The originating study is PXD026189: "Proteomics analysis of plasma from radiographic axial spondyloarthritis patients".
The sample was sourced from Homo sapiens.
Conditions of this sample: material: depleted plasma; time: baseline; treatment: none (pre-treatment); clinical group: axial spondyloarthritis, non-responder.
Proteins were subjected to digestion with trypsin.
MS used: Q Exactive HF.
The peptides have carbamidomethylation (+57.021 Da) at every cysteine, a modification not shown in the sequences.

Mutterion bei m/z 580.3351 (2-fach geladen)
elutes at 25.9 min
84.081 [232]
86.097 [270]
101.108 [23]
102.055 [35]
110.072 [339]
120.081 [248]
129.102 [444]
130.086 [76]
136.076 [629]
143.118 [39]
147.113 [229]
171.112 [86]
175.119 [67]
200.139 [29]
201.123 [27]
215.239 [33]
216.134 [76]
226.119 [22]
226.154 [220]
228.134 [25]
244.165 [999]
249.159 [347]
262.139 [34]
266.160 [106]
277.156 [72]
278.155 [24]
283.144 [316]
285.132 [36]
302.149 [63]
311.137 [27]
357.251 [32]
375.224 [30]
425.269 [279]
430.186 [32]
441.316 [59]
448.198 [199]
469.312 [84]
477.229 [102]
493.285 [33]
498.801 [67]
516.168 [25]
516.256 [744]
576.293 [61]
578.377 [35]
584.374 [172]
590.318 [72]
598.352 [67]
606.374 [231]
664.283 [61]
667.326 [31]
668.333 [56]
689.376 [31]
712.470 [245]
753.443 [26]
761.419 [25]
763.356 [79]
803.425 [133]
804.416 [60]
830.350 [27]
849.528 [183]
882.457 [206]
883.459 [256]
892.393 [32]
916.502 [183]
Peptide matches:
#1 YFHKLNIPK - 99%
Theoretical neutral mass: 1158.6550 Da | Intensity explained: 65% | Bond coverage: 8 of 8 | From protein: Apolipoprotein B-100 (APOB, P04114) | Organism: Homo sapiens | Stretches of unproven order: none
Explained peaks:
  147.113 y1
  244.165 y2
  357.251 y3
  584.374 y5
  712.470 y6
  849.528 y7
  425.269 y7++
  498.801 y8++
  311.137 b2
  448.198 b3
  576.293 b4
  689.376 b5
  803.425 b6
  916.502 b7
  129.102 y1-H2O
  130.086 y1-NH3
  226.154 y2-H2O
  430.186 b3-H2O
  283.144 a2
  200.139 LN-CO internal
  228.134 LN internal
  266.160 HK internal
  285.132 FH internal
  469.312 KLNI internal
  493.285 HKLN internal
  84.081 imm(K-NH3)
  86.097 imm(L/I)
  101.108 imm(K)
  110.072 imm(H)
  120.081 imm(F)
  136.076 imm(Y)